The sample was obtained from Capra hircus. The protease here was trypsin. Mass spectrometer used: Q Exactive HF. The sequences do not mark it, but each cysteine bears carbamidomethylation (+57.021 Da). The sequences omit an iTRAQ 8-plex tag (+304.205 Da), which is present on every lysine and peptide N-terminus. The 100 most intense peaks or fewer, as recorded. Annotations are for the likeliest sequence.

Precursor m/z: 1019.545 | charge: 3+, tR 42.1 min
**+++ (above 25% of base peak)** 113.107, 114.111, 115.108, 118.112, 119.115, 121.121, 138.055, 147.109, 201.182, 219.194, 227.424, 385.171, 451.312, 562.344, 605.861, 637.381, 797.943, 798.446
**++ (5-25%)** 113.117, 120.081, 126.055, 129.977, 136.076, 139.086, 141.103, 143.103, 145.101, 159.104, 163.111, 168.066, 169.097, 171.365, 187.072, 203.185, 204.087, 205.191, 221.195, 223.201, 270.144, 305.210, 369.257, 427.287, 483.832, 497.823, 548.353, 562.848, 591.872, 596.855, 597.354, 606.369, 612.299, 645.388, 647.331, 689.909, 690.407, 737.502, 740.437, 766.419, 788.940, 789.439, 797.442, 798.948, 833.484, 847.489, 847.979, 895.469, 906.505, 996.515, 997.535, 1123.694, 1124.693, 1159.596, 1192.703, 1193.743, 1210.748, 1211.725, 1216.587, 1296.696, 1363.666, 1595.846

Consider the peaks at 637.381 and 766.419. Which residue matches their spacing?
A residue mass of 129.043, that of glutamate (E), matches the observed gap of 129.038.

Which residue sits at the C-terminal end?
K = lysine.

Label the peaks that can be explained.
113.107 -> tag reporter | 113.117 -> tag reporter | 114.111 -> tag reporter | 115.108 -> tag reporter | 118.112 -> tag reporter | 119.115 -> tag reporter | 121.121 -> tag reporter | 136.076 -> imm Y | 141.103 -> int PA-CO | 169.097 -> int PA | 187.072 -> int EG | 270.144 -> int PAT | 305.210 -> tag ion | 369.257 -> b1^2 | 385.171 -> int ESPA | 451.312 -> y1 | 497.823 -> b4^2 | 562.344 -> b5^2 | 562.848 -> b5^2 iso1 | 596.855 -> b6-H2O^2 | 597.354 -> b6-H2O^2 iso1 | 605.861 -> b6^2 | 637.381 -> y3 | 645.388 -> b7-H2O^2 | 689.909 -> b8^2 | 690.407 -> b8^2 iso1 | 737.502 -> b1 | 740.437 -> b9^2 | 766.419 -> y4 | 788.940 -> b10-H2O^2 | 789.439 -> b10-H2O^2 iso1 | 797.943 -> b10^2 | 798.446 -> b10^2 iso1 | 798.948 -> b10^2 iso2 | 847.489 -> b11^2 | 895.469 -> y5 | 996.515 -> y6 | 1123.694 -> b5 | 1124.693 -> b5 iso1 | 1159.596 -> y7 | 1192.703 -> b6-H2O | 1210.748 -> b6 | 1216.587 -> y8 | 1363.666 -> y9

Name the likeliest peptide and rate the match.
KGSLESPATDVFGYTEEGEK, high

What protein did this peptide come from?
26S proteasome non-ATPase regulatory subunit 12 (PSMD12, A0A452G300), residues 330 to 349; number of other genes with the same peptide: 1.

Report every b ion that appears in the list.
b1, b4, b5, b6, b8, b9, b10 and b11.